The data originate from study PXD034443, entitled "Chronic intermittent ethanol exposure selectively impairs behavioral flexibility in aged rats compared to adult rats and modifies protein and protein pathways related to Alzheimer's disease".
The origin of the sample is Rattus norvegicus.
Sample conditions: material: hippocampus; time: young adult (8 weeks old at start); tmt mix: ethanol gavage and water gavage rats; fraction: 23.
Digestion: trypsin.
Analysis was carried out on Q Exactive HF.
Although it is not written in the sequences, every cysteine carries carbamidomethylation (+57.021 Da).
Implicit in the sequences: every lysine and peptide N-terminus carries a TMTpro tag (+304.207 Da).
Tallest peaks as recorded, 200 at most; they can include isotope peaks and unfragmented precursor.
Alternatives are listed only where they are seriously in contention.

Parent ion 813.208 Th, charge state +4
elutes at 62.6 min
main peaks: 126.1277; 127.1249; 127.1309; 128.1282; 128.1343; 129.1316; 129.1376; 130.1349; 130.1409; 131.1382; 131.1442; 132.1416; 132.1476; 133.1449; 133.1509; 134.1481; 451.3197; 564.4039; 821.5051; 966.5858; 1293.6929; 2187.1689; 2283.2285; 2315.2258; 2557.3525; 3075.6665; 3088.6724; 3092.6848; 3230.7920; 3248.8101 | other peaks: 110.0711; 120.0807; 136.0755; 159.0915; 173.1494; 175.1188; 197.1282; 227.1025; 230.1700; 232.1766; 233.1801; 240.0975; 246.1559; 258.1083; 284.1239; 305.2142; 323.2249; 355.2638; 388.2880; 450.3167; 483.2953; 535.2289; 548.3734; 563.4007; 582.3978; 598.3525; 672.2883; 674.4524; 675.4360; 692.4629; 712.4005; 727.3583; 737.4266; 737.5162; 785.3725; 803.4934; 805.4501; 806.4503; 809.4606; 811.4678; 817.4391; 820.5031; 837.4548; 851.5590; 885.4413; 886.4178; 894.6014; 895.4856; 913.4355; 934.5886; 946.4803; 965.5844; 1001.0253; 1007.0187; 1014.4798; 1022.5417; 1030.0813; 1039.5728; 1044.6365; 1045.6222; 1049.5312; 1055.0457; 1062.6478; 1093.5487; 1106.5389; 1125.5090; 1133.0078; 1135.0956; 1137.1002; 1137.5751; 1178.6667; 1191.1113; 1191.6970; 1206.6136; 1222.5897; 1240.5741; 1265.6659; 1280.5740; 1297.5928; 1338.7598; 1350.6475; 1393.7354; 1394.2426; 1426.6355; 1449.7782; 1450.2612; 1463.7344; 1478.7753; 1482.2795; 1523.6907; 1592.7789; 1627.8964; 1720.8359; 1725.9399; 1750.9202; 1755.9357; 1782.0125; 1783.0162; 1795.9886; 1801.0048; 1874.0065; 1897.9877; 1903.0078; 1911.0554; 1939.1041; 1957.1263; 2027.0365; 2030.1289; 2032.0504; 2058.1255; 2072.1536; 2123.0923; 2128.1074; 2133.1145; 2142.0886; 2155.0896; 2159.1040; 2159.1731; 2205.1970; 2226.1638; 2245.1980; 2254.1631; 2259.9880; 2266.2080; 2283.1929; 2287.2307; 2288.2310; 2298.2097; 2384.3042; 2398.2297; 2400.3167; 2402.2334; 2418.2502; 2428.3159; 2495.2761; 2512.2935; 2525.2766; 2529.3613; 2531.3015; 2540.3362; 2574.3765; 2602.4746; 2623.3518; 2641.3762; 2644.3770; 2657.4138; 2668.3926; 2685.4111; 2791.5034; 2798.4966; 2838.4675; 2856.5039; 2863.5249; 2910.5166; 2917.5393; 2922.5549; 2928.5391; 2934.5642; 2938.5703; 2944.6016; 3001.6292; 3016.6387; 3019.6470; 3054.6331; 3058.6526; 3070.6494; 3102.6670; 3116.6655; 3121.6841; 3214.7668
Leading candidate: KNDPDDGKEFEQIEQLK
P(correct): 0.99
Modified residues: only the fixed ones | Calculated mass: 3248.8035 Da | Matched intensity: 53% | Cleavages seen: 14 of 16 | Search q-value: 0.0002 | Source protein: Embigin (Emb, O88775) | Protein positions: 290-306 | Species: Rattus norvegicus | Observed mass: 3248.803 Da | Order taken from the database: G7-E9
Annotated peaks: b3 at 966.5858, reporter at 130.1349, reporter at 127.1249, reporter at 129.1316, reporter at 126.1277, reporter at 131.1382, reporter at 127.1309, reporter at 130.1409, reporter at 131.1442, reporter at 133.1449, reporter at 128.1343, reporter at 128.1282, reporter at 132.1416, reporter at 129.1376, reporter at 132.1476, reporter at 134.1481, reporter at 133.1509, y1 at 451.3197, y4 at 821.5051, b6 at 1293.6929, y13 at 2187.1689, y2 at 564.4039, y11 at 1957.1263, y3 at 692.4629, b5 at 1178.6667, y12 at 2072.1536, y5 at 934.5886, y14-H2O at 2266.2080, tag ion at 305.2142, y6 at 1062.6478, y3-NH3 at 675.4360, b1 at 737.5162, y4-H2O at 803.4934, y8 at 1338.7598, b2 at 851.5590, y7 at 1191.6970, b12-H2O at 2298.2097, b15-H2O at 2668.3926, y3-H2O at 674.4524, internal-PDDGKE at 946.4803, internal-PDDGK at 817.4391, b4-H2O at 1045.6222, y11-H2O at 1939.1041, b14-H2O at 2540.3362, imm. F at 120.0807, y9-H2O at 1449.7782, y6-H2O at 1044.6365, y16-H2O at 2495.2761